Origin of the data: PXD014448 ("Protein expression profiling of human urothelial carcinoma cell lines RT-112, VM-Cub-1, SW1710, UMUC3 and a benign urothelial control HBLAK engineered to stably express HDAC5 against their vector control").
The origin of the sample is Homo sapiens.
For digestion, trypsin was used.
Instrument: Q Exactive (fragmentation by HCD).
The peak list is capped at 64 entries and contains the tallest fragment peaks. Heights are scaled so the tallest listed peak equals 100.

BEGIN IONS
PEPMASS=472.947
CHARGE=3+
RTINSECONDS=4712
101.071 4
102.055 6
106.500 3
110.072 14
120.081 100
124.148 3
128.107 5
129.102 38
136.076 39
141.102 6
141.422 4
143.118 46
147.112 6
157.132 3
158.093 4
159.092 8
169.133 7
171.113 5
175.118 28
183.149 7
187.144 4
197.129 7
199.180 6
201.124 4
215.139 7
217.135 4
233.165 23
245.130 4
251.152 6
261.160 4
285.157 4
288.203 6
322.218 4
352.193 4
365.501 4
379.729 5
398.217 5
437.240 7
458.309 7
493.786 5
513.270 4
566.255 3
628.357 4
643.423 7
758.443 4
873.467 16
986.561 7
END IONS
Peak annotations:
175.12	y1
288.20	y2
458.31	y4
643.42	y5
322.22	y5(2+)
758.44	y6
379.73	y6(2+)
873.47	y7
437.24	y7(2+)
986.56	y8
493.79	y8(2+)
171.11	b2
158.09	y1-NH3
143.12	a2
233.17	int. LF-CO
261.16	int. LF
120.08	imm. F
Top candidate: GLFIIDDK[Carbamidomethyl]GILR (prob. 0.75)